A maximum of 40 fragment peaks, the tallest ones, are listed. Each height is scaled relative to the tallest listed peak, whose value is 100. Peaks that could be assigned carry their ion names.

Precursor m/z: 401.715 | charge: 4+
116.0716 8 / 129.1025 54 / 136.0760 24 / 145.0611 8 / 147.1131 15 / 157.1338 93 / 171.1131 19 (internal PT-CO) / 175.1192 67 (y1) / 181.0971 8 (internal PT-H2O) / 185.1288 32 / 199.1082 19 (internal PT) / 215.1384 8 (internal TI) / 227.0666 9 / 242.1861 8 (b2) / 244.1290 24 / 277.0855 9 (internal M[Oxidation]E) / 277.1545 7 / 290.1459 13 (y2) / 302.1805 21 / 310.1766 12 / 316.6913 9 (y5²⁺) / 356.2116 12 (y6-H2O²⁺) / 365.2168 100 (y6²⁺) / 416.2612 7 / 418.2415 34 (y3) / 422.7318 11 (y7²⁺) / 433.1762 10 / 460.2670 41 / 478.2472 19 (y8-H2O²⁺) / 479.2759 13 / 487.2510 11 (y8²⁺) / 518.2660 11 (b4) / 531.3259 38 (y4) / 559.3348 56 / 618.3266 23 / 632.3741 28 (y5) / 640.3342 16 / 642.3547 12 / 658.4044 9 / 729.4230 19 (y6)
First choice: LKM[Oxidation]EIEDPTIKDR, 99%
Modifications: oxidation on M3 | Elemental formula: C68H118N18O24S | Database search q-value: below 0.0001 | Measured neutral mass: 1602.831 Da | Residues the ladder does not order: L1-K2, M3-E4
Probable co-eluting peptide: SGVVWVR (2+), giving b2 at 145.0611 | b3 at 244.1290 | y3 at 460.2670 | y4 at 559.3348 | y5 at 658.4044

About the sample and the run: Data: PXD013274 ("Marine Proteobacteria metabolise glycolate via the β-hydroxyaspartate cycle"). The analysed material came from Paracoccus denitrificans PD1222. The sample: strain: PD1222; material: cells; time: mid-exponential phase; extract: SDS lysate, tryptic peptides (SP3). Peptides were produced with trypsin as the protease. MS/MS acquired on Q Exactive.